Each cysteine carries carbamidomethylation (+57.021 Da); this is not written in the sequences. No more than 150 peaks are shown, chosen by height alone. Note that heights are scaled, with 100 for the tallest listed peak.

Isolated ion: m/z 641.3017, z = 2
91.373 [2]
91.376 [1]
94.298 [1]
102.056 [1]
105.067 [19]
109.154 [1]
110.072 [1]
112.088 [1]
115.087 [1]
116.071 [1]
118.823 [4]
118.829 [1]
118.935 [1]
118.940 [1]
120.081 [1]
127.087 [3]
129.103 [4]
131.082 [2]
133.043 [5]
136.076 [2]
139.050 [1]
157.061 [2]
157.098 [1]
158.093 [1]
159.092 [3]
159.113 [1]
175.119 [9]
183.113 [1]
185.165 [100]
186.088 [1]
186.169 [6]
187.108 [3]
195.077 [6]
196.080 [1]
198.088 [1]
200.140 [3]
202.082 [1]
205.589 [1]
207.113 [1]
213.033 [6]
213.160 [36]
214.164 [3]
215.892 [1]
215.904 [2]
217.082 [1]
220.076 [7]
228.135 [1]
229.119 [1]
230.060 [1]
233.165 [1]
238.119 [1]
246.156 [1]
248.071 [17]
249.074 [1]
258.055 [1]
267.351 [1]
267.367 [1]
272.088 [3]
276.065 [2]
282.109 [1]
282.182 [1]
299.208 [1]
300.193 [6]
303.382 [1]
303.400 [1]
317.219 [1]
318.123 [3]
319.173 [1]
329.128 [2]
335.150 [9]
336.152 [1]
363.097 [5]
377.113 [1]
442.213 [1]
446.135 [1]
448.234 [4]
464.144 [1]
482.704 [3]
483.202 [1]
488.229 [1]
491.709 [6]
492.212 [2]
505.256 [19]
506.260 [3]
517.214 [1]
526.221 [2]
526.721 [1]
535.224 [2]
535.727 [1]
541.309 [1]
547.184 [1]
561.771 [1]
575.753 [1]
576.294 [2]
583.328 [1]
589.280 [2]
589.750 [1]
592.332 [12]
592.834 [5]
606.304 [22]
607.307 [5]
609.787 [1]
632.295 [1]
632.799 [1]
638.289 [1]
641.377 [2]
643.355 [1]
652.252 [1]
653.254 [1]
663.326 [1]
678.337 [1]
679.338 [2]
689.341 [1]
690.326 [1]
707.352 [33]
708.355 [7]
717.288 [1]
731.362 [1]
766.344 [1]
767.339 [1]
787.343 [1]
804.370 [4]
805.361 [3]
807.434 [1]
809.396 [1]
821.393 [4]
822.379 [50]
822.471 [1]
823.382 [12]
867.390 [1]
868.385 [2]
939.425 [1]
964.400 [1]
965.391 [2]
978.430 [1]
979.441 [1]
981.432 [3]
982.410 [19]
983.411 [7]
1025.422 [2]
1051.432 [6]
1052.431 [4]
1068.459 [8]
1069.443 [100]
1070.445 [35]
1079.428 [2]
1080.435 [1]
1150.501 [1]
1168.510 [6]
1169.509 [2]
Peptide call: LVSCN(deam)TTGLCR (99%)
Precursor error: +2.8 ppm; Intensity explained: 78%; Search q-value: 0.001; Neutral mass: 1280.589 Da; Order not fixed by the main ion series: none
Fragment annotation:
imm R-NH3	112.088
imm C(cam)	133.043
y1-NH3	158.093
internal-VS-CO	159.113
y1	175.119
a2	185.165
a2 isotope	186.169
internal-VS	187.108
b2	213.160
b2 isotope	214.164
internal-N(deam)T	217.082
internal-SC-CO	220.076
internal-SC-H2O	230.060
internal-SC	248.071
internal-SC isotope	249.074
internal-CN(deam)	276.065
b3-H2O	282.182
b3	300.193
y2-NH3	318.123
y2	335.150
y2 isotope	336.152
internal-SCN(deam)	363.097
internal-CN(deam)T	377.113
b4-H2O	442.213
y3	448.234
internal-SCN(deam)T	464.144
y8-H2O^2	482.704
y8-H2O^2 isotope	483.202
y4-NH3	488.229
y8^2	491.709
y8^2 isotope	492.212
y4	505.256
y4 isotope	506.260
y9-H2O^2	526.221
y9-H2O^2 isotope	526.721
y9^2	535.224
y9^2 isotope	535.727
y10-H2O^2	575.753
y5-NH3	589.280
y5	606.304
y5 isotope	607.307
parent-H2O^2	632.295
parent-H2O^2 isotope	632.799
y6-H2O	689.341
y6-NH3	690.326
y6	707.352
y6 isotope	708.355
y7-H2O	804.370
y7	822.379
y7 isotope	823.382
y8-H2O	964.400
y8-NH3	965.391
y8	982.410
y8 isotope	983.411
y9-H2O	1051.432
y9-H2O isotope	1052.431
y9	1069.443
y9 isotope	1070.445
y10-H2O	1150.501
y10	1168.510
y10 isotope	1169.509

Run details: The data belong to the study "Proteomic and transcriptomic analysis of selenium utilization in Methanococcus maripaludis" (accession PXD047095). Sample species: Methanococcus maripaludis. The study asks which genes and proteins of the methanogenic archaeon Methanococcus maripaludis respond to selenium supply. Five replicate cultures grown with selenite (culture 0) were serially passaged eight times in selenium-free medium (cultures 1 to 8), and the proteome and transcriptome of selenium-adequate and selenium-depleted cells were compared. Selenium sources and putative transporter mutants were further tested with a reporter strain. Experimental condition: strain: JJ (DSM 2067); genome: CP026606; material: cells; medium: McSe medium. Digestion: trypsin. Spectra were recorded on Q Exactive using HCD fragmentation.